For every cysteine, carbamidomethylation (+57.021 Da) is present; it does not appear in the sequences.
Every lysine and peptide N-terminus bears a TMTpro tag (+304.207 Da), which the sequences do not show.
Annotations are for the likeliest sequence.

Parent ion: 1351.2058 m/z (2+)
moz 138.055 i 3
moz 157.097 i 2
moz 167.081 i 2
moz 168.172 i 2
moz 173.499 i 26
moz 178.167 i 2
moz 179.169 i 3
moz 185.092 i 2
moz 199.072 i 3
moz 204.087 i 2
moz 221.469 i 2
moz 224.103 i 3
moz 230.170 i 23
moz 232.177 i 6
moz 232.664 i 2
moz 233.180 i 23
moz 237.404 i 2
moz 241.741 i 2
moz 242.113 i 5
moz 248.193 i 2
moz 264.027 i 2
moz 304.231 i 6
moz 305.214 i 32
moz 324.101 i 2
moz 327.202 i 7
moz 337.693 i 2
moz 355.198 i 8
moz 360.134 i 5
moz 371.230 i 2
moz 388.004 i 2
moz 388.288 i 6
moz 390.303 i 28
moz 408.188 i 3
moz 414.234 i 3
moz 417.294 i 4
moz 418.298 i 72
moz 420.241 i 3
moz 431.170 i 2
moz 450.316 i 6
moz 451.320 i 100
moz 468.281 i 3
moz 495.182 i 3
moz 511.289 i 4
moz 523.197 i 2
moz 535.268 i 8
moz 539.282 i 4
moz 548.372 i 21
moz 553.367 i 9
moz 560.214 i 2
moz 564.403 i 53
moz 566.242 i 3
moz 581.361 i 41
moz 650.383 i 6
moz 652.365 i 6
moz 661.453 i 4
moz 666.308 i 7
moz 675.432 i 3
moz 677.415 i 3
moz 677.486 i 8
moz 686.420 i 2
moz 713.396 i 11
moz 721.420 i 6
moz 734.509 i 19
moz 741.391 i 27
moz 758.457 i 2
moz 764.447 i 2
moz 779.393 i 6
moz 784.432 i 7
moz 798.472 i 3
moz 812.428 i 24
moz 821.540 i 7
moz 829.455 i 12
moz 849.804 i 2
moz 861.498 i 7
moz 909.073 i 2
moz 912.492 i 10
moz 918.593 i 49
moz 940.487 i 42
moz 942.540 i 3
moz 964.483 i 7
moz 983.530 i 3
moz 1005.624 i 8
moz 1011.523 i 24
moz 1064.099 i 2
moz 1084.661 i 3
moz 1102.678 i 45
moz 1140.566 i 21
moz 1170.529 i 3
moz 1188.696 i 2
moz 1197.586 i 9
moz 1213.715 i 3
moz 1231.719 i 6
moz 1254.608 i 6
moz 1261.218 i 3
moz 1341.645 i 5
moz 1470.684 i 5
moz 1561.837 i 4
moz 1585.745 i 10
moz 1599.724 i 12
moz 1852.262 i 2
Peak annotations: 451.320: y1, 564.403: y2, 677.486: y3, 734.509: y4, 821.540: y5, 918.593: y6, 1005.624: y7, 1102.678: y8, 1231.719: y9, 1561.837: y13, 418.298: b1, 581.361: b2, 741.391: b3, 812.428: b4, 940.487: b5, 1011.523: b6, 1140.566: b7, 1197.586: b8, 1254.608: b9, 1341.645: b10, 1470.684: b11, 1599.724: b12, 1084.661: y8-H2O, 1213.715: y9-H2O, 390.303: a1, 553.367: a2, 713.396: a3, 784.432: a4, 912.492: a5, 983.530: a6, 157.097: internal-PS-CO, 167.081: internal-PS-H2O, 185.092: internal-PS, 224.103: internal-PSG-H2O, 242.113: internal-PSG, 324.101: internal-YC, 355.198: internal-PSGI, 360.134: internal-CAQ, 371.230: internal-SGIL, 431.170: internal-CAQA, 468.281: internal-PSGIL, 523.197: internal-YCAQ, 539.282: internal-PSPSGI, 305.214: tag ion
Peptide: LYCAQAEGGSEEPSPSGILK
How sure: 0.99
Mods: only the fixed ones | Chemical formula: C105[13C]14H191N25[15N]4O39S | Monoisotopic mass: 2700.3926 Da | Intensity explained: 72% | Backbone bonds with an ion: 19 of 19 | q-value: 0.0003

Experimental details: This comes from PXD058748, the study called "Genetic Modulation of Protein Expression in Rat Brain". The sample analysed here came from Rattus norvegicus. Recorded for this sample: material: whole brain. The proteins underwent trypsin digestion. The mass spectrometer used was Orbitrap Fusion, with HCD as the fragmentation method.